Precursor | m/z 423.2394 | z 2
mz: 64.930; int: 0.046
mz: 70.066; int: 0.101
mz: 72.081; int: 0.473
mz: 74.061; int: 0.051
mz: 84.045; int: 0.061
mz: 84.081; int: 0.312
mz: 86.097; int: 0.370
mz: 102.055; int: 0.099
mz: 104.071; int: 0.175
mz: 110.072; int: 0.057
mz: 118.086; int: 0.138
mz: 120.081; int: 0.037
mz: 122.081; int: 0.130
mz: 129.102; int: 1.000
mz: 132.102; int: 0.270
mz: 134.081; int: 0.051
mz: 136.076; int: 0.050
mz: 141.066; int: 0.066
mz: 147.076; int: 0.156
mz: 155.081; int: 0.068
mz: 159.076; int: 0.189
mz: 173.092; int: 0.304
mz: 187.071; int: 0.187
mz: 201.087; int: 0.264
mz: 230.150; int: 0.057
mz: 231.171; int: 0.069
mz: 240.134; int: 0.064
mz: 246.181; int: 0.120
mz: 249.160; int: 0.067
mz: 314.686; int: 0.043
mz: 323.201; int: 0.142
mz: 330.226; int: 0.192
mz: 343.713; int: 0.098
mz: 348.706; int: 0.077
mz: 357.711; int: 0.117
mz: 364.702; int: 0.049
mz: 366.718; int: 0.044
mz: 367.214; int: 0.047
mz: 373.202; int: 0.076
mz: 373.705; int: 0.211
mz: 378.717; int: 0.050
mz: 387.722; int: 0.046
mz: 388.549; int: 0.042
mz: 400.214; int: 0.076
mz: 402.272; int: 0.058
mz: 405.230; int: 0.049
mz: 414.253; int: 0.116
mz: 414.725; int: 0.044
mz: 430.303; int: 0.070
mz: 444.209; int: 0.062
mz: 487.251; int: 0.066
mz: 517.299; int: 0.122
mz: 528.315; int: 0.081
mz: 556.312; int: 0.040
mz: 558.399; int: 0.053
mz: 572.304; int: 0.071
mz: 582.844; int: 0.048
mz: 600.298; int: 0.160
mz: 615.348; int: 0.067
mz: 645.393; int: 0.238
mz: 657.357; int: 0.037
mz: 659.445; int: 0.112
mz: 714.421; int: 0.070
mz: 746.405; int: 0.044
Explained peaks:
72.081,imm(V)
84.045,imm(E-H2O)
84.081,imm(K-NH3)
102.055,imm(E)
118.086,y1+
173.092,a2+
201.087,b2+
246.181,y2+
314.686,y6-NH3++
323.201,y6++
364.702,b7++
378.717,y7-H2O++
387.722,y7++
402.272,y4+
414.725,parent-NH3++
444.209,b4+
517.299,y5+
572.304,a6+
600.298,b6+
645.393,y6+
Putative peptide: AEKDGVKV
Estimated probability: 99%
Elemental formula: C36H64N10O13
Calculated monoisotopic mass: 844.4654 Da
Precursor mass error: -1.4 ppm
Share of listed intensity explained: 36%
Backbone bonds with an ion: 6 of 7
From protein: Ubiquitin-conjugating enzyme E2 R2 (UBE2R2, Q712K3)
Order taken from the database: G5-V6
Likely interfering peptide: GETKAKVL/2 at m/z 423.26, with y1+ 132.102, b2+ 187.071, y2+ 231.171, y4+ 430.303, b5+ 487.251, y5+ 558.399, b6+ 615.348, y6+ 659.445

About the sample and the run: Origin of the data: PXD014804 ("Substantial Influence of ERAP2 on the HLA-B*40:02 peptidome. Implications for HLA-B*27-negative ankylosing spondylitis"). Sample species: Homo sapiens. The sample: strain: HMy2.C1R transfected with HLA-B*40:02; material: B lymphoblastoid cells; extract: HLA class I-bound peptides (W6/32 immunoaffinity, acid elution). Protease: none. Which instrument and fragmentation? Q Exactive and HCD.